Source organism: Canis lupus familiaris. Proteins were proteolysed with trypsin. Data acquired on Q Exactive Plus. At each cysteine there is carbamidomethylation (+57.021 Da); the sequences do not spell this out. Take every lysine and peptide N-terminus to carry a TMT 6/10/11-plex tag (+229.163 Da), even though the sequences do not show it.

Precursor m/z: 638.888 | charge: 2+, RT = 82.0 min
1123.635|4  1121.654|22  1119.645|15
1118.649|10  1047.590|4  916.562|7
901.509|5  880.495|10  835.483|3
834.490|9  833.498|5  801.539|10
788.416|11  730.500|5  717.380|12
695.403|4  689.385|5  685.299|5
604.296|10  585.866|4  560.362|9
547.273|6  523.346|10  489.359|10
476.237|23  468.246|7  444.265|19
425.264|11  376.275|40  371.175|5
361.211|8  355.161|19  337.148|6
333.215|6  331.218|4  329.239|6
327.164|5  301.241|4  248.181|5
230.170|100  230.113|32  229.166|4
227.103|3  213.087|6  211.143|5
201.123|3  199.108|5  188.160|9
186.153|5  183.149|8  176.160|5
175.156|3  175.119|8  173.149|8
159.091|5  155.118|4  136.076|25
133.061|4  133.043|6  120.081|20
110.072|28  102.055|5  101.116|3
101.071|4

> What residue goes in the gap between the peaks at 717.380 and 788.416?
Here the gap is 71.036, a match for alanine (A) with its residue mass of 71.037.

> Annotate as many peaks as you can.
y1 +K: 376.275
y2 +L: 489.359
y5 +GLA: 730.500
y6 +A: 801.539
y7 +D: 916.562
b1 +M: 361.211
b2 +D: 476.237
b3 +A: 547.273
b4 +G: 604.296
b5 +L: 717.380
b6 +A: 788.416
b7 +L: 901.509
a1: 333.215
a5: 689.385
cleaved tag: 230.170

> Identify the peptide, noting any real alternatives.
MDAGLALK
Match probability: 99%